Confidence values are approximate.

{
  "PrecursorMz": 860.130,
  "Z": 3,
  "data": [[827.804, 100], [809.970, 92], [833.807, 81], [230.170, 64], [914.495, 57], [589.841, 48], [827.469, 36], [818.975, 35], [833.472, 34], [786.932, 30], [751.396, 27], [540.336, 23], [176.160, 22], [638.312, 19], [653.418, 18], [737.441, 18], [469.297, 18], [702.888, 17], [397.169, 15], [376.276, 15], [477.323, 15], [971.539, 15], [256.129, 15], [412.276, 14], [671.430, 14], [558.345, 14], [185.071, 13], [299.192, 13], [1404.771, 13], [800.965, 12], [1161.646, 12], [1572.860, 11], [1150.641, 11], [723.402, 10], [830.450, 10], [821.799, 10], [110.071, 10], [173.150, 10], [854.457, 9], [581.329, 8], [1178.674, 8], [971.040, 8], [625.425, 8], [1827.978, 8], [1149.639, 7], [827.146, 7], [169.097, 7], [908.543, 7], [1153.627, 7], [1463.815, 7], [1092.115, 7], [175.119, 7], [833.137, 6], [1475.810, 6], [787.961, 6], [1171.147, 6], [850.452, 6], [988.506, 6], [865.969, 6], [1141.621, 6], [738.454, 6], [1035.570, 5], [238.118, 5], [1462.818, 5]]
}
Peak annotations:
y1 +K(+229.16): 376.276
y4 +PTY: 737.441
y8: 1178.674
y8^2: 589.841
y10 +PE: 1404.771
y10^2: 702.888
y11 +A: 1475.810
y12 +P: 1572.860
y12^2: 786.932
y13^2 +S: 830.450
y14^2 +A: 865.969
y15 +P: 1827.978
y15^2: 914.495
y16^2 +L: 971.040
b1 +(+229.16)-S(+79.97): 397.169
b3 +LQ: 638.312
b4 +L: 751.396
y8-NH3: 1161.646
y8-NH3^2: 581.329
b2-H3PO4: 412.276
b3-H3PO4: 540.336
b4-H3PO4: 653.418
b7-H3PO4: 908.543
b7-H2O: 988.506
b17-H3PO4^2: 971.539
a4: 723.402
prec-H3PO4^3: 827.469
prec-NH3^3: 854.457
int PAS-H2O: 238.118
int PAS: 256.129
whole tag: 230.170
prec-H3PO4^3 iso1: 827.804
Candidate peptides:
1. (+229.16)-S(+79.97)LQLPASPAPEPSTRPTYK(+229.16) (confidence 0.98)
PTMs: a TMT 6/10/11-plex tag on the N-terminus, phosphorylation on S1 and a TMT 6/10/11-plex tag on K19; Molecular formula: C107[13C]8H187N26[15N]2O36P; Share of listed intensity explained: 57%; Protein: Pleckstrin homology domain containing A6 (Plekha6, A0A8I6AI30); Protein positions: 965-983; Species: Rattus norvegicus; Measured neutral mass: 2577.368 Da; Stretches of unproven order: L2-Q3, P10-E11, P12-R15, P16-Y18

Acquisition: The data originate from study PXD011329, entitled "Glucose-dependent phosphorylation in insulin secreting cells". The material is from Rattus norvegicus. Sample conditions: strain: INS-1E; material: cell lysate; medium: Krebs-Ringer bicarbonate HEPES buffer; extract: TiO2 phosphopeptide-enriched; multiplexed conditions: high glucose 16.7 mM and low glucose 2.5 mM at 5, 30 and 60 min. Cleavage enzyme: trypsin. The mass spectrometer used for acquisition was LTQ Orbitrap Elite.